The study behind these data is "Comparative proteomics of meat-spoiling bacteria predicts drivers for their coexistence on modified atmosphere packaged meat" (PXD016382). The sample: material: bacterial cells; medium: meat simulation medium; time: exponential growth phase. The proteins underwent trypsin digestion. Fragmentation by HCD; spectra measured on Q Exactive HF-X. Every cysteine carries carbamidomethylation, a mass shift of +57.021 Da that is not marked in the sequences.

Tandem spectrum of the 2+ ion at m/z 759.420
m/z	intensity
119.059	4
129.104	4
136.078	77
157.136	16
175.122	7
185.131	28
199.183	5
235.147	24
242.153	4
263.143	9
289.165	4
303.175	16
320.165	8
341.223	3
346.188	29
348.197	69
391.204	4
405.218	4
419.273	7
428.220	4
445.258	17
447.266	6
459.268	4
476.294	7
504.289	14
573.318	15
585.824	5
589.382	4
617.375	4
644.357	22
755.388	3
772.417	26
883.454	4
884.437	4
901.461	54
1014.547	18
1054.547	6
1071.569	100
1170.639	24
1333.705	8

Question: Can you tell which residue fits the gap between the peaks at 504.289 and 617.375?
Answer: Between the peaks lies a gap of 113.086, matching leucine or isoleucine (L/I), for which the residue mass is 113.084.

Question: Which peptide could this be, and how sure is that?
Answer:
#1 ALYVGIEQAQVGNR (firm, 99%)

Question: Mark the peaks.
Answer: 175.122 y1, 289.165 y2, 346.188 y3, 445.258 y4, 573.318 y5, 644.357 y6, 772.417 y7, 901.461 y8, 1014.547 y9, 1071.569 y10, 1170.639 y11, 585.824 y11++, 1333.705 y12, 185.131 b2, 348.197 b3, 447.266 b4, 504.289 b5, 617.375 b6, 755.388 y7-NH3, 883.454 y8-H2O, 884.437 y8-NH3, 1054.547 y10-NH3, 157.136 a2, 419.273 a4, 476.294 a5, 589.382 a6, 235.147 int(YV-CO), 263.143 int(YV), 320.165 int(YVG), 428.220 int(GIEQ), 136.078 Y immonium